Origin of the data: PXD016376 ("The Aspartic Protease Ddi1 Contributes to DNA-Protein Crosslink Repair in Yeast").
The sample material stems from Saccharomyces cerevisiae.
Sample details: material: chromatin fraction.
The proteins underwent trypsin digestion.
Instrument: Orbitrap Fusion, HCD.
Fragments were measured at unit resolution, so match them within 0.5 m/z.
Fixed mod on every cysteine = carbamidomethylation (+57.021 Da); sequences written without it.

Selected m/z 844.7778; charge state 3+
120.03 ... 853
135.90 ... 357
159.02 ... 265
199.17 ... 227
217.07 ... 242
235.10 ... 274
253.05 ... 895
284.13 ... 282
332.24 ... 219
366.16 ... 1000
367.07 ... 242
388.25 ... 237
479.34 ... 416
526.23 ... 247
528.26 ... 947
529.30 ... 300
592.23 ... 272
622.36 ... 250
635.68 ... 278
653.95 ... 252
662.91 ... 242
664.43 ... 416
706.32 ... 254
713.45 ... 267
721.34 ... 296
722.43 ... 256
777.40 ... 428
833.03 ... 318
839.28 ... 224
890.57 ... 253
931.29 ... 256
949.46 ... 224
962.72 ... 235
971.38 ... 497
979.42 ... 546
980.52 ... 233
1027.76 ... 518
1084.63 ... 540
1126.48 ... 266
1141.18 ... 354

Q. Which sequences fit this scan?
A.
* DHLLLEEEFVSNSEILK(+8)PFEK(+8) (0.99)

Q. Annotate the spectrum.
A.
ion	m/z
y2	284.13
y4	528.26
y5	664.43
y6	777.40
y7	890.57
y16^2	971.38
y17^2	1027.76
b2	253.05
b3	366.16
b4	479.34
b5	592.23
b6	721.34
b8	979.42
b9	1126.48
y14-18^2	833.03
b2-18	235.10
Imm-F	120.03
b3 isotope	367.07
y4 isotope	529.30
b8 isotope	980.52

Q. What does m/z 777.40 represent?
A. The signal at m/z 777.40 is annotated y6: the last 6 residues (LKPFEK), charge 1+.

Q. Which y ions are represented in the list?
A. y2, y4, y5, y6, y7, y16 and y17.

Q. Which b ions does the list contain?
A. b2, b3, b4, b5, b6, b8 and b9.